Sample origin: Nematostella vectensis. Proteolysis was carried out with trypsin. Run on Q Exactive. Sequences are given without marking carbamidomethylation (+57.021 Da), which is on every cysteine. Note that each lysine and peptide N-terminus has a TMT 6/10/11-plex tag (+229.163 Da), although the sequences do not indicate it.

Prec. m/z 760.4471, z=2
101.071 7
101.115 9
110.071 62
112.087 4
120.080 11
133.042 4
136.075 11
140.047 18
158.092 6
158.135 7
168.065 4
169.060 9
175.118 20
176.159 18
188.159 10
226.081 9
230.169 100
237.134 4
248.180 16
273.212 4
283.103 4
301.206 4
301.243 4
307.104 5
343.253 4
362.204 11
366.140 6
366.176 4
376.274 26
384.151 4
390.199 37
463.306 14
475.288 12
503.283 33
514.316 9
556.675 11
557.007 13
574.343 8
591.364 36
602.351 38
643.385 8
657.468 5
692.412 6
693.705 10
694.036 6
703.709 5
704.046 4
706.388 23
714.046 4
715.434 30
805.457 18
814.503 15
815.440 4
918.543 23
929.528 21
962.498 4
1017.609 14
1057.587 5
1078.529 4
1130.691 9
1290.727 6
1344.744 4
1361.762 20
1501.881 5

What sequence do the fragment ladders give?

Precursor neutral mass is 1518.880 Da (m/z 760.4471, charge state 2+).

y series from the C-terminal end, starting value H2O + H+ (19.018):
y1 376.274: +357.256 = K(+229.16)
y2 463.306: +87.032 = S
y3 591.364: +128.058 = Q
y4 706.388: +115.024 = D
y5 805.457: +99.069 = V
y6 918.543: +113.086 = L/I
y7 1017.609: +99.066 = V
y8 1130.691: +113.082 = L/I
Intact peptide (MH+) less the final y ion: 389.20 = C(+57.02) with the terminal +229.16

Stepping through the b ions from the N-terminus, beginning from a proton (1.007):
b1 390.199: +389.192 = C(+57.02) with the terminal +229.16
b2 503.283: +113.084 = L/I
b3 602.351: +99.068 = V
b4 715.434: +113.083 = L/I
b5 814.503: +99.069 = V
b6 929.528: +115.025 = D
b7 1057.587: +128.059 = Q
From the last b ion to the whole peptide (MH+, less water): 444.29 = a gap that fits K(+229.16) + S (order open)

Match: CIVLVDQSK, calculated mass 1518.885 Da. The masses do not tell L from I, so that choice is not read from the ladders.

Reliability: very high
Explained peaks:
101.071	imm. Q
133.042	imm. C(cam)
230.169	whole tag
362.204	a_1
376.274	y_1
390.199	b_1
463.306	y_2
475.288	a_2
503.283	b_2
574.343	y_3-NH3
591.364	y_3
602.351	b_3
706.388	y_4
715.434	b_4
805.457	y_5
814.503	b_5
918.543	y_6
929.528	b_6
1017.609	y_7
1057.587	b_7
1130.691	y_8